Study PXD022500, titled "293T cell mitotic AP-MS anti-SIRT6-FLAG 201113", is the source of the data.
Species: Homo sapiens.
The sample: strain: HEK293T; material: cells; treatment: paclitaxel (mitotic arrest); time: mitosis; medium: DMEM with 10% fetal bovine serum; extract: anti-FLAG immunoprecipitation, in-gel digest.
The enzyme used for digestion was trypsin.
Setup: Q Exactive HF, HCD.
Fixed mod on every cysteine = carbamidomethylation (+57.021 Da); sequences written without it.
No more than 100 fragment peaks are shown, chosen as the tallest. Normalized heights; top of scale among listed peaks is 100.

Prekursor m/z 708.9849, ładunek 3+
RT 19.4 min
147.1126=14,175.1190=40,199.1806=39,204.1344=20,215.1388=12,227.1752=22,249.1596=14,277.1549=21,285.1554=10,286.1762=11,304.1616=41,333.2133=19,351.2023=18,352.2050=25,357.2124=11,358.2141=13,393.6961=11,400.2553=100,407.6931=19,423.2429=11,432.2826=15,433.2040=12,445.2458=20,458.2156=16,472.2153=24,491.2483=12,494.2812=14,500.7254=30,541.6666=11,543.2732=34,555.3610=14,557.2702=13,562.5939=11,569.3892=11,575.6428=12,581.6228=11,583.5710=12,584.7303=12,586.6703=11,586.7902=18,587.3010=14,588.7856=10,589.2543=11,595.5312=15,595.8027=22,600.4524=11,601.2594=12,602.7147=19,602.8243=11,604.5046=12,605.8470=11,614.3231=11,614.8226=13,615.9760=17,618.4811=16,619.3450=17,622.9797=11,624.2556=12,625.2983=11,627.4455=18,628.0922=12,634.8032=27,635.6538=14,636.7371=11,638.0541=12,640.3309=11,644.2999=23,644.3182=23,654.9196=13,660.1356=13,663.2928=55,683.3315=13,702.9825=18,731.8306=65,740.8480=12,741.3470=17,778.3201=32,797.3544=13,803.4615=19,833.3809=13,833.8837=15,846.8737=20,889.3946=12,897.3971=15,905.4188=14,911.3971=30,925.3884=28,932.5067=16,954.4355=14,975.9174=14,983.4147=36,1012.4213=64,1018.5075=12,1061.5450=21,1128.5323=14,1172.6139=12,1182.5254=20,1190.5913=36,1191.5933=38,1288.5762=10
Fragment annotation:
| m/z | ion |
|---|---|
| 175.1190 | y_1 +R |
| 304.1616 | y_2 +E |
| 433.2040 | y_3 +E |
| 663.2928 | y_5 +TE |
| 778.3201 | y_6 +D |
| 925.3884 | y_7 +F |
| 1012.4213 | y_8 +S |
| 1182.5254 | y_10 +GI |
| 407.6931 | b_7²⁺ |
| 472.2153 | b_8²⁺ +E |
| 500.7254 | b_9²⁺ +G |
| 557.2702 | b_10²⁺ +I |
| 731.8306 | b_13²⁺ +SFD |
| 846.8737 | b_15²⁺ +TE |
| 911.3971 | b_16²⁺ +E |
| 975.9174 | b_17²⁺ +E |
| 797.3544 | b_7-NH3 |
| 983.4147 | b_9-NH3 |
| 702.9825 | precursor-H2O³⁺ |
Best match: GRREEGEEGISFDTEEER
ID confidence: confident
Not ruled out: none close
Mods: none; Theoretical neutral mass: 2123.9356 Da; Share of listed intensity explained: 30%; Source protein: Pre-mRNA-splicing factor ATP-dependent RNA helicase PRP16 (DHX38, Q92620); Location: 295-312; Precursor neutral mass: 2123.933 Da; Stretches of unproven order: G1-E7, T14-E15